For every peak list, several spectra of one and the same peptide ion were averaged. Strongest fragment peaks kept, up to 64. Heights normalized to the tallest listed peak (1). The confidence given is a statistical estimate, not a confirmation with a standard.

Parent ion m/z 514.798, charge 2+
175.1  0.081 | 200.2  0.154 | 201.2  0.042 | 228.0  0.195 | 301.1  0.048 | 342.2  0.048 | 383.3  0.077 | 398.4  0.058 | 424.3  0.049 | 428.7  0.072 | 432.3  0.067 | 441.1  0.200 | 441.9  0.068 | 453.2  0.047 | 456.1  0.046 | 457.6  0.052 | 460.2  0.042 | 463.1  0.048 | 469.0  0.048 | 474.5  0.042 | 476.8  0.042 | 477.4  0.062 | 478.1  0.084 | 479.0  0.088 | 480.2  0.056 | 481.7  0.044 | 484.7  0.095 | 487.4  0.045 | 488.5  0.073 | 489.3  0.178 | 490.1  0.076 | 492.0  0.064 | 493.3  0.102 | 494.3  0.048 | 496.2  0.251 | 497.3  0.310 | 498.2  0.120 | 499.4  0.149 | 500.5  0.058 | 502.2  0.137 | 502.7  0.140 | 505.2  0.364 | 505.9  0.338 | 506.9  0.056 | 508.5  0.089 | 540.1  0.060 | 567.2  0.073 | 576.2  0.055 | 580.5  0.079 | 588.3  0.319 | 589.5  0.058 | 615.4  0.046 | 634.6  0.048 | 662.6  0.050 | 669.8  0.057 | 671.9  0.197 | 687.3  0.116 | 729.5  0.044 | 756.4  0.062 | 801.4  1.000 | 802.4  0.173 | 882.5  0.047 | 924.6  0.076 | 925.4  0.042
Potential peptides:
1) NINVVGWVK | firm
Elemental formula: C48H77N13O12
Matched intensity: 41%
Protein: Mitochondrial escape protein 2 (yme2, O94689)
Position in protein: 287-295
Organism: Schizosaccharomyces pombe
Order taken from the database: N1-I2, W7-V8
Identified fragments:
175.1  0.081 = ? | 200.2  0.154 = a2 | 201.2  0.042 = ? | 228.0  0.195 = b2 | 301.1  0.048 = ? | 342.2  0.048 = b3 | 383.3  0.077 = ? | 398.4  0.058 = ? | 424.3  0.049 = ? | 428.7  0.072 = ? | 432.3  0.067 = y3 | 441.1  0.200 = b4 | 441.9  0.068 = ? | 453.2  0.047 = ? | 456.1  0.046 = ? | 457.6  0.052 = ? | 460.2  0.042 = ? | 463.1  0.048 = ? | 469.0  0.048 = ? | 474.5  0.042 = ? | 476.8  0.042 = ? | 477.4  0.062 = ? | 478.1  0.084 = ? | 479.0  0.088 = ? | 480.2  0.056 = ? | 481.7  0.044 = ? | 484.7  0.095 = ? | 487.4  0.045 = ? | 488.5  0.073 = ? | 489.3  0.178 = y4 | 490.1  0.076 = y4 M+1 | 492.0  0.064 = ? | 493.3  0.102 = ? | 494.3  0.048 = ? | 496.2  0.251 = ? | 497.3  0.310 = ? | 498.2  0.120 = ? | 499.4  0.149 = ? | 500.5  0.058 = ? | 502.2  0.137 = ? | 502.7  0.140 = ? | 505.2  0.364 = ? | 505.9  0.338 = p-H2O^2+ | 506.9  0.056 = ? | 508.5  0.089 = ? | 540.1  0.060 = ? | 567.2  0.073 = ? | 576.2  0.055 = ? | 580.5  0.079 = ? | 588.3  0.319 = y5 | 589.5  0.058 = ? | 615.4  0.046 = ? | 634.6  0.048 = ? | 662.6  0.050 = ? | 669.8  0.057 = ? | 671.9  0.197 = ? | 687.3  0.116 = y6 | 729.5  0.044 = ? | 756.4  0.062 = ? | 801.4  1.000 = y7 | 802.4  0.173 = y7 M+1 | 882.5  0.047 = b8 | 924.6  0.076 = ? | 925.4  0.042 = ?

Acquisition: Sample source (organism): Schizosaccharomyces pombe. Peptide fragmentation: CID. Fragment masses are of low resolution, good to about 0.5 m/z.